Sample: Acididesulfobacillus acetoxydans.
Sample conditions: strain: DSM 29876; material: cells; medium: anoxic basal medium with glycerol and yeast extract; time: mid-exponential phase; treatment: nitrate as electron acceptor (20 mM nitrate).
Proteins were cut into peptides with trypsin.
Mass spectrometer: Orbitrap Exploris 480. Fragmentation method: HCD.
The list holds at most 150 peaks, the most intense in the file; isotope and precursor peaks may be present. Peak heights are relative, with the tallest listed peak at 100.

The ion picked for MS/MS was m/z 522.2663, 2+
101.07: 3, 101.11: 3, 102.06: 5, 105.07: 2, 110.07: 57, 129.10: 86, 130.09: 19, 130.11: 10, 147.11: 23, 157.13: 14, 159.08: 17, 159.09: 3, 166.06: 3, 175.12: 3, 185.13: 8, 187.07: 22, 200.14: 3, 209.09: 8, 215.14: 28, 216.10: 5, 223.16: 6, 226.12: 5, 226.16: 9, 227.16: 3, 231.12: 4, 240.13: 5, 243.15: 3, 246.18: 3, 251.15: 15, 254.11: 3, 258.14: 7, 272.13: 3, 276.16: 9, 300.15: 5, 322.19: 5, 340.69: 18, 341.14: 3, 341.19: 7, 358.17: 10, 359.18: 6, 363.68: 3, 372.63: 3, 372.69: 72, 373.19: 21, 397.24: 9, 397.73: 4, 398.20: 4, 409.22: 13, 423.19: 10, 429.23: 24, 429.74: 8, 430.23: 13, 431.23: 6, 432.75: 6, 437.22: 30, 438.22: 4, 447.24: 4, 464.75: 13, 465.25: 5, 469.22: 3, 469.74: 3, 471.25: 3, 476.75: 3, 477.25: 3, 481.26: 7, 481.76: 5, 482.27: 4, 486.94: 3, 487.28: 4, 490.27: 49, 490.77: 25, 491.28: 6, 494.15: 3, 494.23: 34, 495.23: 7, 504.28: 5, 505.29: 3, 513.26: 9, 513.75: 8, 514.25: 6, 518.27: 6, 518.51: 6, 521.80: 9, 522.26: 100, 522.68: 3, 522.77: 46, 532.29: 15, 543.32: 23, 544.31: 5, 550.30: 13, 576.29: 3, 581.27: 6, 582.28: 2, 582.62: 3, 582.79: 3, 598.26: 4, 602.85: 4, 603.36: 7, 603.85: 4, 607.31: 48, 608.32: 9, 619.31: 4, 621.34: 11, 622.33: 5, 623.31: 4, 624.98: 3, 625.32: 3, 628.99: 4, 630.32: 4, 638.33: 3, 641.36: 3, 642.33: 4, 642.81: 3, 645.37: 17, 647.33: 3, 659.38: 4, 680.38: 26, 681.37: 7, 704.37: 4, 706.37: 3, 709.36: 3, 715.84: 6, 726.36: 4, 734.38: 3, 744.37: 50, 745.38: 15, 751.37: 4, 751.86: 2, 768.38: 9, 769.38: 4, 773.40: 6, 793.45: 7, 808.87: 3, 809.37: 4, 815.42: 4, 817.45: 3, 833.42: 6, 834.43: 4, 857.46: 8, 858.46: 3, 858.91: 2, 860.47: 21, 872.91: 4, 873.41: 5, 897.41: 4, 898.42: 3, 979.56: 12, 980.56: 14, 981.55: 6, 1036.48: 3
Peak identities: [(147.11, "y1+ +K"), (276.16, "y2+ +E"), (423.19, "y3+ +M(+15.99)"), (494.23, "y4+ +A"), (607.31, "y5+ +L"), (744.37, "y6+ +H"), (372.69, "y6++"), (857.46, "y7+ +L"), (429.23, "y7++"), (464.75, "y8++ +A"), (187.07, "b2+ +DA"), (300.15, "b3+ +L"), (437.22, "b4+ +H"), (550.30, "b5+ +L"), (621.34, "b6+ +A"), (768.38, "b7+ +M(+15.99)"), (129.10, "y1-H2O+"), (130.09, "y1-NH3+"), (258.14, "y2-H2O+"), (430.23, "y4-CH4SO+"), (543.32, "y5-CH4SO+"), (680.38, "y6-CH4SO+"), (726.36, "y6-H2O+"), (340.69, "y6-CH4SO++"), (363.68, "y6-H2O++"), (397.24, "y7-CH4SO++"), (432.75, "y8-CH4SO++"), (532.29, "b5-H2O+"), (833.42, "b8-CH4SO+"), (159.08, "a2+"), (409.22, "a4+"), (490.27, "prec-CH4SO++"), (513.26, "prec-H2O++"), (513.75, "prec-NH3++"), (522.26, "prec++"), (157.13, "internal-AL-CO"), (185.13, "internal-AL"), (223.16, "internal-LH-CO"), (251.15, "internal-LH"), (322.19, "internal-ALH"), (469.22, "internal-HLAM(+15.99)"), (101.11, "imm. K"), (102.06, "imm. E"), (110.07, "imm. H"), (130.11, "y1-H2O+ M+1"), (341.19, "y6-CH4SO++ M+1"), (373.19, "y6++ M+1"), (397.73, "y7-CH4SO++ M+1"), (429.74, "y7++ M+1"), (431.23, "y4-CH4SO+ M+1"), (438.22, "b4+ M+1"), (490.77, "prec-CH4SO++ M+1"), (495.23, "y4+ M+1"), (514.25, "prec-NH3++ M+1"), (522.77, "prec++ M+1"), (608.32, "y5+ M+1"), (745.38, "y6+ M+1"), (769.38, "b7+ M+1"), (834.43, "b8-CH4SO+ M+1"), (858.46, "y7+ M+1")]
Top candidate: DALHLAM(+15.99)EK - almost certain
Modified residues: oxidation on M7; Elemental formula: C44H74N12O15S; Error: +6.0 ppm; Intensity explained: 71%; Backbone bonds with an ion: 8 of 8; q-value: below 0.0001; Protein match: Translation initiation factor IF-3 (infC, A0A8S0XAJ7); Protein positions: 18-26; Protein's organism: Acididesulfobacillus acetoxydans; Stretches of unproven order: none